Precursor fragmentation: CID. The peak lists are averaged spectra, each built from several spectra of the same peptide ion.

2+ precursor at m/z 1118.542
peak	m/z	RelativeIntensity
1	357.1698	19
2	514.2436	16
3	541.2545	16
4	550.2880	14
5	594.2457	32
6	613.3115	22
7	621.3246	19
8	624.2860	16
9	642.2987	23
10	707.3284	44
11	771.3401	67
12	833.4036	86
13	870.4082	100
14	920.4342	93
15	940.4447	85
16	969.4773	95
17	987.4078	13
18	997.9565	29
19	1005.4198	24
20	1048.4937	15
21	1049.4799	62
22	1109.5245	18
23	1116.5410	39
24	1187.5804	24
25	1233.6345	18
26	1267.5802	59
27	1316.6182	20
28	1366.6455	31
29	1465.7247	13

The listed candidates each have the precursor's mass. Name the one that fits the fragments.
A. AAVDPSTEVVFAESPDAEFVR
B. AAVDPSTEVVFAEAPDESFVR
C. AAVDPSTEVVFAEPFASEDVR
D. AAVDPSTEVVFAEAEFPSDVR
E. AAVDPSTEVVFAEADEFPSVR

Pick A, AAVDPSTEVVFAESPDAEFVR. The number of matched b and y ions is 19 for A, 16 for B, 16 for C, 16 for D and 16 for E.

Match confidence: high, 99%
Ion assignments: b4 357.17 | int PSTEV 514.24 | b6 541.25 | y4 550.29 | int PSTEVV 613.31 | y5 621.32 | b7-18 624.29 | b7 642.30 | b8 771.34 | y7 833.40 | b9 870.41 | y8 920.43 | y17(2+) 940.44 | b10 969.48 | y18(2+) 997.96 | y9 1049.48 | precursor-18(2+) 1109.52 | b11 1116.54 | b12 1187.58 | y11 1267.58 | b13 1316.62 | y12 1366.65 | y13 1465.72